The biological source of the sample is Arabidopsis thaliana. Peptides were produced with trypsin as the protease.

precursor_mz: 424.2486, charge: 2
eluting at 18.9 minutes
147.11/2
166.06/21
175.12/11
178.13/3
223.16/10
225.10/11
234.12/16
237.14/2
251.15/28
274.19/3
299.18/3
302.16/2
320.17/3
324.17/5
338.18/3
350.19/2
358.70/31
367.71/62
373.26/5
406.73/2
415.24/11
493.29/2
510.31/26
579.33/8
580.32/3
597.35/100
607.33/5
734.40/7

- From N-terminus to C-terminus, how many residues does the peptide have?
  It contains 7 residues.

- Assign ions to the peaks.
  y1 at 175.12, y2 at 274.19, y3 at 373.26, y4 at 510.31, y5 at 597.35, y5++ at 299.18, y6 at 734.40, y6++ at 367.71, b2 at 251.15, b3 at 338.18, y4-NH3 at 493.29, y5-H2O at 579.33, y5-NH3 at 580.32, y6-H2O++ at 358.70, b3-H2O at 320.17, a2 at 223.16, parent-H2O++ at 415.24, internal HS at 225.10, internal HV at 237.14, internal SHV at 324.17

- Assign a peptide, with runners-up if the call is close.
  IHSHVVR 0.99

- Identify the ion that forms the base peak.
  Ion: y5. m/z: 597.35. Corresponds to the last 5 residues (SHVVR), charge 1+.

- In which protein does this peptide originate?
  Small ribosomal subunit protein eS26y (RPS26A, P49206), residues 79 to 85; it is shared, with other genes numbering 6.